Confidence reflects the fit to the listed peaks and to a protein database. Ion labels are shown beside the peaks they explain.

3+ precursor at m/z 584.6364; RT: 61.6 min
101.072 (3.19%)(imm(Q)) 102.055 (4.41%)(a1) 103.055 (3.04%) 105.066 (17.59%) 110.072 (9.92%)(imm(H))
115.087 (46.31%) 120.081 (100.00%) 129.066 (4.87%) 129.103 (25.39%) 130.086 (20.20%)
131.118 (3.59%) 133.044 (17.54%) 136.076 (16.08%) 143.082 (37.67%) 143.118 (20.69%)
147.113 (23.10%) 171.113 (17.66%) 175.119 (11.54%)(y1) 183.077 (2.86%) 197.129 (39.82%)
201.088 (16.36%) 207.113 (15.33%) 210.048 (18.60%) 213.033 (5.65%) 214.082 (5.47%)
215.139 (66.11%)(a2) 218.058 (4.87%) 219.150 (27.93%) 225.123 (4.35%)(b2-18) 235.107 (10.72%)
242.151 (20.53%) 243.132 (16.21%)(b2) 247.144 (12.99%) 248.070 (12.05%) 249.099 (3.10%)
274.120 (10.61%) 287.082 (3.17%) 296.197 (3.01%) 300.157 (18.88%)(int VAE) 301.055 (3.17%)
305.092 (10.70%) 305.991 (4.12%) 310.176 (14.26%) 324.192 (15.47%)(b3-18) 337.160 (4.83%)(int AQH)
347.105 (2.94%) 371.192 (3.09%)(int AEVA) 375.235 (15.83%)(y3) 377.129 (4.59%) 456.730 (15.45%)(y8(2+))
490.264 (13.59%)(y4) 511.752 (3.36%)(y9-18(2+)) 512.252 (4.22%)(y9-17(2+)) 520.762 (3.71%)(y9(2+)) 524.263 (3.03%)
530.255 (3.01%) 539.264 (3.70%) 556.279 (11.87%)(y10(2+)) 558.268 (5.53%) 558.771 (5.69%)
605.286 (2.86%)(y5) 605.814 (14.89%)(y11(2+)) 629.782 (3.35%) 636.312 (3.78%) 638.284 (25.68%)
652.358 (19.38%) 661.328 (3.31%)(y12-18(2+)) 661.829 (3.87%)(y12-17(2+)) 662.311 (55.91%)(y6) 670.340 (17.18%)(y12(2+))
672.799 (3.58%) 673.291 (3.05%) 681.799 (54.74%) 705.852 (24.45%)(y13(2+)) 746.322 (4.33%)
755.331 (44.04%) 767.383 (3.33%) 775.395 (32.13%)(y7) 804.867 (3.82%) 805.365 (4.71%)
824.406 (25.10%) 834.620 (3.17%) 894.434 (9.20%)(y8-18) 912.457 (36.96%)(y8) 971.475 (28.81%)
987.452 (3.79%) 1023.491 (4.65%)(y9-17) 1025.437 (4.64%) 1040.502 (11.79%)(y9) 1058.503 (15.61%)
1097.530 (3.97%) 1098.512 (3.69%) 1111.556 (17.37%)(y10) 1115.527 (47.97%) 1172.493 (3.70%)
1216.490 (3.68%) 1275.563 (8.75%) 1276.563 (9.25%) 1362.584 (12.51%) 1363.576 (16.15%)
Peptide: EIVAEVAQHIGDDTVR
P(correct): 99%
Elemental formula: C74H122N22O27; Cleavages seen: 13 of 15; Organism: Clostridioides difficile; Precursor neutral mass: 1750.887 Da

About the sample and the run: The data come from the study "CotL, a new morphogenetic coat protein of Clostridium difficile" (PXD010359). The sample comes from Clostridioides difficile 630. Sample details: strain: 630; material: spores; extract: total spore proteins, urea 8 M. Digestion was done with trypsin. The spectra come from Q Exactive HF, and fragmentation was by HCD.